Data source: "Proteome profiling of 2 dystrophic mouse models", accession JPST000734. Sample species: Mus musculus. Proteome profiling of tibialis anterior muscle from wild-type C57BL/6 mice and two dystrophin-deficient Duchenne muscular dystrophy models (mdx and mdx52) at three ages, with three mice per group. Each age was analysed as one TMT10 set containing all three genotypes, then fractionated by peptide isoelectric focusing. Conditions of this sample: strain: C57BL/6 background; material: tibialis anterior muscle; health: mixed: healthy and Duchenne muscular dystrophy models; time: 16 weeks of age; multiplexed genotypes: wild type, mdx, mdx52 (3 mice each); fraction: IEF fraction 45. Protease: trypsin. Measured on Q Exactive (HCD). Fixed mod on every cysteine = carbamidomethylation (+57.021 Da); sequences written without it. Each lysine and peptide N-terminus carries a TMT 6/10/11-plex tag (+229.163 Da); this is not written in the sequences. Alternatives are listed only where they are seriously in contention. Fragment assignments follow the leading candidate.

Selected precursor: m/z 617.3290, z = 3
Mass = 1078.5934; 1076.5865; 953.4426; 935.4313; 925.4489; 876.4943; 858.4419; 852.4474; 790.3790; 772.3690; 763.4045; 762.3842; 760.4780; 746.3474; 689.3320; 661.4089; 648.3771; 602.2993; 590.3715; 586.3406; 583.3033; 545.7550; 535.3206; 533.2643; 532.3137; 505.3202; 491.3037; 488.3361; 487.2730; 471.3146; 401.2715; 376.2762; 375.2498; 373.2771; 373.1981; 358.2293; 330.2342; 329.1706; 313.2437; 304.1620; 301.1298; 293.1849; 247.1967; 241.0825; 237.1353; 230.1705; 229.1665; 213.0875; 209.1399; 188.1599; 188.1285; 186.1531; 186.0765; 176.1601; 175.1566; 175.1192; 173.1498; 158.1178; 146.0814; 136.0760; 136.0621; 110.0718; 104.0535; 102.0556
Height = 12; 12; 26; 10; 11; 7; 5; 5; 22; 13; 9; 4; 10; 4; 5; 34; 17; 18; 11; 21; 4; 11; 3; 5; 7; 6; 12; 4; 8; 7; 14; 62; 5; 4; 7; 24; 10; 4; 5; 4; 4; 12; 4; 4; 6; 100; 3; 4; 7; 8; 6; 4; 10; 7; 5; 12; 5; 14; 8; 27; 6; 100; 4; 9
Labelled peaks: y1 = 376.2762 | y2 = 491.3037 | y3 = 590.3715 | y4 = 661.4089 | y5 = 760.4780 | b2 = 358.2293 | b3 = 487.2730 | b4 = 602.2993 | b5 = 689.3320 | b6 = 790.3790 | b7 = 953.4426 | b8^2 = 545.7550 | b6-18 = 772.3690 | b7-18 = 935.4313 | a2 = 330.2342 | a6 = 762.3842 | a7 = 925.4489 | internal HV-28 = 209.1399 | internal HV = 237.1353 | internal YH = 301.1298 | E immonium = 102.0556 | H immonium = 110.0718 | Y immonium = 136.0760 | intact tag = 230.1705
Top candidate: GAEDSTYHVAVDK
Confidence: 99%
Not ruled out: none in contention
Mods: only the fixed ones | Calculated monoisotopic mass: 1848.9623 Da | Precursor error: +1.5 ppm | From protein: Leukemia inhibitory factor receptor (Lifr, P42703) | Residues: 481-493 | Species: Mus musculus | Neutral mass: 1848.965 Da | Stretches of unproven order: G1-A2